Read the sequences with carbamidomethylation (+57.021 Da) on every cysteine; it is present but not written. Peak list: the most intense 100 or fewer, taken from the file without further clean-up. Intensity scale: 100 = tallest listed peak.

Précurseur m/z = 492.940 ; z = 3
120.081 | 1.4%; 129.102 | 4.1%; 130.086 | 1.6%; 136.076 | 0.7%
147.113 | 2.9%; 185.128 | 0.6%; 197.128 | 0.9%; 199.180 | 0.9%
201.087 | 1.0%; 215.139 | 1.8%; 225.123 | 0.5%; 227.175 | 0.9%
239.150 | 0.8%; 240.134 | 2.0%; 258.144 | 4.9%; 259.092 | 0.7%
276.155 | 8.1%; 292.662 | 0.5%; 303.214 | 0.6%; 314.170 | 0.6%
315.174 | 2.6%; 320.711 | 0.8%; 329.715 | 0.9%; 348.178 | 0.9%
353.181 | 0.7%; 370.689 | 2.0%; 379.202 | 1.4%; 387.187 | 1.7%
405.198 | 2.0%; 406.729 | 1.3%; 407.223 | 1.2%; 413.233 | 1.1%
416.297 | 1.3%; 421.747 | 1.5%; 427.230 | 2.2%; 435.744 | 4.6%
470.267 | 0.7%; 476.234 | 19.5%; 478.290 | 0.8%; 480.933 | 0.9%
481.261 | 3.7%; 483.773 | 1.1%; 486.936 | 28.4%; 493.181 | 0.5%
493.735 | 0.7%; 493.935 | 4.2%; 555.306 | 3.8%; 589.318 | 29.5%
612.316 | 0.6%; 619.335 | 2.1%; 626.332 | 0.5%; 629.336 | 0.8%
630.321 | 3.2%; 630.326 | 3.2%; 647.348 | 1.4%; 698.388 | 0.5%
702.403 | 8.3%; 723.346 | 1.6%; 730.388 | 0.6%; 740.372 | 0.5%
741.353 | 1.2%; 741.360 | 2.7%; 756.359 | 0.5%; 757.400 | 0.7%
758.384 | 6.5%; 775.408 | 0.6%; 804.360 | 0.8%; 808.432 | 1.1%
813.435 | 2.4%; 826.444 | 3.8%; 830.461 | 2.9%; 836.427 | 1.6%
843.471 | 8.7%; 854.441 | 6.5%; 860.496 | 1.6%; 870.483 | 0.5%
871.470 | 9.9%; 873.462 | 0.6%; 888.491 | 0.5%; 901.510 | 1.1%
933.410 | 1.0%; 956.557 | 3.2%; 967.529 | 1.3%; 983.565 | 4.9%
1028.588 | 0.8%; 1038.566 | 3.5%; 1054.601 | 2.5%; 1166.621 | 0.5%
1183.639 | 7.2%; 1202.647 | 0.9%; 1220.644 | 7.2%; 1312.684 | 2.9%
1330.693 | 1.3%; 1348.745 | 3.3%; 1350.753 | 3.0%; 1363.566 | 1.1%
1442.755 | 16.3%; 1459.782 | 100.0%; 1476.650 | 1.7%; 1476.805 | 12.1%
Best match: QKKFDQLLAEEK
Probability: 99%
Modified residues: none
Elemental formula: C66H109N17O21
Theoretical neutral mass: 1475.7984 Da
Backbone bonds with an ion: 9 of 11
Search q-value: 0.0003
Neutral mass: 1475.798 Da
Peaks accounted for: 120.08 b2-H2O++, 129.10 y1-H2O, 130.09 y1-NH3, 147.11 y1, 185.13 LA internal, 199.18 LL-CO internal, 201.09 AE internal, 227.18 LL internal, 239.15 b2-H2O, 240.13 b2-NH3, 258.14 y2-H2O, 259.09 EE internal, 276.16 y2, 314.17 LAE internal, 315.17 b5-H2O++, 379.20 b6-H2O++, 387.19 y3-H2O, 405.20 y3, 406.73 y7-H2O++, 407.22 y7-NH3++, 435.74 b7-H2O++, 476.23 y4, 486.94 prec-H2O+++, 589.32 y5, 629.34 b5-H2O, 630.33 b5-NH3, 647.35 b5, 702.40 y6, 757.40 b6-H2O, 758.38 b6-NH3, 775.41 b6, 813.44 y7-NH3, 830.46 y7, 860.50 a7, 870.48 b7-H2O, 871.47 b7-NH3, 888.49 b7, 983.57 b8-H2O, 1054.60 b9-H2O, 1183.64 b10-H2O, 1202.65 y10-H2O, 1220.64 y10, 1312.68 b11-H2O, 1330.69 b11, 1348.75 y11, 1476.81 prec

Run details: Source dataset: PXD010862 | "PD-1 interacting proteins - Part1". The sample originates from Mus musculus. Protease for the digest: trypsin. MS instrument: Orbitrap Fusion Lumos. Note that fragments of known charge are reported as if singly charged.